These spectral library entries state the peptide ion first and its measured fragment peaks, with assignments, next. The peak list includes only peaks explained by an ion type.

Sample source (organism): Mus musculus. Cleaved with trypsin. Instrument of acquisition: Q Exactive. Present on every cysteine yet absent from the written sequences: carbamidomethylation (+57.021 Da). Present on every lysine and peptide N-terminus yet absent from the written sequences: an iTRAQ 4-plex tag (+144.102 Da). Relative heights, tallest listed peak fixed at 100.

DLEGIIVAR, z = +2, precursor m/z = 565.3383
145.11 26 tag ion
158.09 19 y1-NH3
175.12 93 y1
229.13 18 y2-NH3
232.14 6 a1
246.16 15 y2
260.14 86 b1
284.20 12 internal GII
300.15 11 internal LEG
328.20 12 y3-NH3
345.23 25 y3
373.22 19 b2
413.24 9 internal LEGI
458.31 23 y4
474.27 8 a3
502.26 24 b3
556.33 9 precursor-H2O(2+)
559.28 55 b4
571.39 11 y5
628.41 100 y6
644.37 18 a5
672.37 55 b5
739.45 8 y7-H2O
757.46 65 y7
785.45 27 b6
870.54 99 y8
Confidence: 0.99

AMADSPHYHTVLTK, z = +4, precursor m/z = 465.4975
110.07 52 imm. H
136.08 9 imm. Y
145.11 28 tag ion
216.15 9 b1
235.12 9 internal PH
273.14 9 internal HY-CO
291.21 99 y1
301.13 15 internal HY
347.19 9 b2
392.26 100 y2
418.22 14 b3
427.70 37 b7(2+)
487.34 8 y3-H2O
505.35 51 y3
509.23 10 b8(2+)
533.25 45 b4
577.76 10 b9(2+)
602.28 11 b5-H2O
619.28 15 b10-H2O(2+)
620.28 30 b5
717.34 8 b6
854.40 16 b7
989.46 7 a8
1017.46 7 b8
Confidence: 0.99